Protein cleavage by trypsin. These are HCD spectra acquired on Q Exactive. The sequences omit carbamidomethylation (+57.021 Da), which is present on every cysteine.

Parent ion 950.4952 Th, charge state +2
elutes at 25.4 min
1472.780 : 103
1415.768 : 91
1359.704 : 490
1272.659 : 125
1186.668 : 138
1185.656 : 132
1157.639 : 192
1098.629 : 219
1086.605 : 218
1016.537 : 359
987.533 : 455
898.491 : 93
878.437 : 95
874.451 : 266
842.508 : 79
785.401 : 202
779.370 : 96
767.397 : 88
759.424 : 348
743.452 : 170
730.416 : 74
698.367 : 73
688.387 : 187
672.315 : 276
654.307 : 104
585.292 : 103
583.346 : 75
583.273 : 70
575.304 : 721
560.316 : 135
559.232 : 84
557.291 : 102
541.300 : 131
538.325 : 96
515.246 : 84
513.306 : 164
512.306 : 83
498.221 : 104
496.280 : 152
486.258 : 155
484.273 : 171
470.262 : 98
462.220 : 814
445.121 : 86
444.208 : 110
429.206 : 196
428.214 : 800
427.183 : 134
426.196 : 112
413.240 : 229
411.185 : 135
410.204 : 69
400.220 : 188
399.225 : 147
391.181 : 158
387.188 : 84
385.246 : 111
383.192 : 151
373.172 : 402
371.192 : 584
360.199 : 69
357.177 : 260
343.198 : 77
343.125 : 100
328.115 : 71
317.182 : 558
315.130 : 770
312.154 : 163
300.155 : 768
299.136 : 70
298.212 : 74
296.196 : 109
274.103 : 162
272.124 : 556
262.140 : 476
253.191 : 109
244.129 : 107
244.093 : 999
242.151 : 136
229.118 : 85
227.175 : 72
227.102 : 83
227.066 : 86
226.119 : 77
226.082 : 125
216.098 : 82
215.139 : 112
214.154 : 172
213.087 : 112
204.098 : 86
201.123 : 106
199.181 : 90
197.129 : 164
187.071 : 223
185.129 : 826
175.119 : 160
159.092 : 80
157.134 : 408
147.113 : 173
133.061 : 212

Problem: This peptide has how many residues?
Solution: The peptide has 18 residues.

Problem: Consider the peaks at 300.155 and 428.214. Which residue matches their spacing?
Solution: The step is 128.059; glutamine (Q) has residue mass 128.059 and matches it.

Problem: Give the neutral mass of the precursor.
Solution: 1898.976 Da; that is (m/z − 1.00728) times 2.

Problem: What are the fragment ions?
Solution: 147.113 [y1 +K], 262.140 [y2 +D], 391.181 [y3 +E], 462.220 [y4 +A], 575.304 [y5 +I], 688.387 [y6 +I], 759.424 [y7 +A], 874.451 [y8 +D], 987.533 [y9 +L], 1086.605 [y10 +V], 1157.639 [y11 +A], 1272.659 [y12 +D], 1359.704 [y13 +S], 1472.780 [y14 +I], 185.129 [b2 +IA], 300.155 [b3 +D], 428.214 [b4 +Q], 541.300 [b5 +I], 244.129 [y2-H2O], 373.172 [y3-H2O], 444.208 [y4-H2O], 557.291 [y5-H2O], 410.204 [b4-H2O], 411.185 [b4-NH3], 157.134 [a2], 400.220 [a4], 513.306 [a5], 187.071 [int. AD], 199.181 [int. II-CO], 201.123 [int. IS], 214.154 [int. QI-CO], 216.098 [int. DQ-CO], 227.175 [int. II], 229.118 [int. LD], 242.151 [int. QI], 244.093 [int. DQ], 274.103 [int. SDA], 298.212 [int. AII], 315.130 [int. ADQ], 357.177 [int. DQI], 387.188 [int. ISDA], 399.225 [int. DAVL], 413.240 [int. LDAI]

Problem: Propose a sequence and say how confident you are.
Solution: IADQISDAVLDAIIAEDK (prob. 99%)

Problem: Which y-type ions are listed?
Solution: y1, y2, y3, y4, y5, y6, y7, y8, y9, y10, y11, y12, y13 and y14.

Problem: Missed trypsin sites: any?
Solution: Missed cleavages: none.